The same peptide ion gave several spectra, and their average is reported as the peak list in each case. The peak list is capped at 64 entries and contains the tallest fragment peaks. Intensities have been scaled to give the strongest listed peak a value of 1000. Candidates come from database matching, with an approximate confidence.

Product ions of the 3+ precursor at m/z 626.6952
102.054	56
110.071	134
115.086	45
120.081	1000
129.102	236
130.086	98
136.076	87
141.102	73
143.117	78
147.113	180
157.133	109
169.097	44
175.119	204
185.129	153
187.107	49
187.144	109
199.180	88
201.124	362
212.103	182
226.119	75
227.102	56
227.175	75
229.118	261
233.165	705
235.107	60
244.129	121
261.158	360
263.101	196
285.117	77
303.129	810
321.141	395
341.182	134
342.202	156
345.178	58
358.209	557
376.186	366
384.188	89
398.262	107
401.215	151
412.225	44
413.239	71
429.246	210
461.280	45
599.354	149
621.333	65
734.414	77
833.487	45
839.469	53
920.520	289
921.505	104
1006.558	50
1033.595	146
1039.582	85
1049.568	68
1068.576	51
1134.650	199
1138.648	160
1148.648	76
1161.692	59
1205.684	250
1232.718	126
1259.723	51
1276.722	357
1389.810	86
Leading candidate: LFDIIAATISVLGIAPNK, carrying a sodium ion in place of a proton (+21.982 Da) at an undetermined site
Posterior probability: 0.99
Could also be: none in contention
Protein match: Ribosomal RNA large subunit methyltransferase K/L (rlmL, P75864)
Protein positions: 459-476
Peak labels:
102.054	56 none
110.071	134 none
115.086	45 none
120.081	1000 immonium F
129.102	236 none
130.086	98 none
136.076	87 none
141.102	73 none
143.117	78 none
147.113	180 none
157.133	109 none
169.097	44 y1
175.119	204 none
185.129	153 none
187.107	49 none
187.144	109 none
199.180	88 none
201.124	362 none
212.103	182 none
226.119	75 y4^2
227.102	56 none
227.175	75 none
229.118	261 none
233.165	705 a2
235.107	60 none
244.129	121 internal AAT
261.158	360 b2
263.101	196 none
285.117	77 none
303.129	810 none
321.141	395 none
341.182	134 none
342.202	156 internal DII
345.178	58 none
358.209	557 none
376.186	366 b3
384.188	89 none
398.262	107 none
401.215	151 none
412.225	44 none
413.239	71 internal DIIA
429.246	210 none
461.280	45 none
599.354	149 none
621.333	65 y6
734.414	77 y7
833.487	45 y8
839.469	53 none
920.520	289 y9
921.505	104 none
1006.558	50 none
1033.595	146 y10
1039.582	85 none
1049.568	68 none
1068.576	51 none
1134.650	199 y11
1138.648	160 none
1148.648	76 none
1161.692	59 none
1205.684	250 y12
1232.718	126 none
1259.723	51 none
1276.722	357 y13
1389.810	86 y14

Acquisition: Species of origin: Escherichia coli. Fragmentation type: HCD.